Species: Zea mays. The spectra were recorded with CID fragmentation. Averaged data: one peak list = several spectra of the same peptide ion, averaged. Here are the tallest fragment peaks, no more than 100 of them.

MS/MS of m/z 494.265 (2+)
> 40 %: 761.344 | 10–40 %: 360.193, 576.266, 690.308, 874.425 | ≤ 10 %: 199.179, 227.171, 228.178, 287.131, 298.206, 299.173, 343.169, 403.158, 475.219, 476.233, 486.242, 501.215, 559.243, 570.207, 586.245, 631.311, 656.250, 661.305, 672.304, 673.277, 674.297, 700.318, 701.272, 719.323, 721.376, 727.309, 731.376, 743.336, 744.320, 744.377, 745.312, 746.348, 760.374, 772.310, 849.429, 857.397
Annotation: a2 at 199.18, b2 at 227.17, b2 13C at 228.18, internal-ANT at 287.13, b3 at 298.21, y3-NH3 at 343.17, y3 at 360.19, y4 at 475.22, y5-NH3 at 559.24, y5 at 576.27, y6-H2O at 672.30, y6-NH3 at 673.28, y6 at 690.31, y7-H2O at 743.34, y7-NH3 at 744.32, y7-NH3 13C at 745.31, y7 at 761.34, y8-NH3 at 857.40, y8 at 874.43
Candidate sequences:
  ILANTDGQR (99%)
Modified residues: none
Chemical formula: C40H70N14O15